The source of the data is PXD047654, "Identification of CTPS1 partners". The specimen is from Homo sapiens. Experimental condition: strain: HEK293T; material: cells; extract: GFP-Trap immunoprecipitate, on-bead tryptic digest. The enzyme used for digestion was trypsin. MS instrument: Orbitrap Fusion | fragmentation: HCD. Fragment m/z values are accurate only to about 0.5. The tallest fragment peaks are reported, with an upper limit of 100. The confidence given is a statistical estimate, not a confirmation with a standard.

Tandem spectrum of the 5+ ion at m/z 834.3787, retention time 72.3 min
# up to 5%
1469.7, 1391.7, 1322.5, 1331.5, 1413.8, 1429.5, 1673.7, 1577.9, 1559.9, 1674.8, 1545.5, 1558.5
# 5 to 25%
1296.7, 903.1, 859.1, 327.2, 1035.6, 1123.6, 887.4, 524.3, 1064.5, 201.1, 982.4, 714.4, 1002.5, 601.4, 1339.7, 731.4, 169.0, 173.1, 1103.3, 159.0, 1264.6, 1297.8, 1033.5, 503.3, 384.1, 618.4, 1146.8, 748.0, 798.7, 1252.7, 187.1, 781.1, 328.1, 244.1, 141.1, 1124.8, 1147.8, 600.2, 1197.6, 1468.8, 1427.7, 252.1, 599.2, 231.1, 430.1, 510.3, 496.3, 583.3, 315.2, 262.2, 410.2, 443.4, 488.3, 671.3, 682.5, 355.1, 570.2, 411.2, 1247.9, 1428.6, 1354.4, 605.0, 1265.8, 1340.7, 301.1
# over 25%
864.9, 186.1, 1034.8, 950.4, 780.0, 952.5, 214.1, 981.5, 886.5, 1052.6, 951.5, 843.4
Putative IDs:
  NVLGWQDANSTEFDPTTSHPVVVDMPEHNPGQM(+15.99)GGTMR: 0.90
  NVLGWQDANSTEFDPTTSHPVVVDMPEHNPGQMGGTM(+15.99)R: 0.05
Elemental formula: C176H267N51O61S3
Theoretical neutral mass: 4166.8521 Da
Precursor error: +1.2 ppm
Bonds covered: 16 of 37
Protein match: CTP synthase 1 (CTPS1, P17812)
Residues: 412-449
Taxon: Homo sapiens
Observed mass: 4166.857 Da
Residues the ladder does not order: N1-V2, Q6-F13, P15-T16, P20-V23, P26-E27, P30-R38
Peak assignments (best match): 864.9 = y24^3; 186.1 = a2; 1034.8 = y19^2; 950.4 = y9; 780.0 = y14^2; 214.1 = b2; 981.5 = b9-NH3; 951.5 = y9+i; 903.1 = y25^3; 327.2 = b3; 1064.5 = y10; 982.4 = b9-NH3+i; 714.4 = y13^2; 601.4 = y11^2; 1103.3 = y20^2; 159.0 = imm. W; 503.3 = y5-H2O; 384.1 = b4; 1146.8 = y21^2; 798.7 = y22^3; 1427.7 = y13; 570.2 = b5; 1428.6 = y13+i; 1673.7 = y15; 1558.5 = y14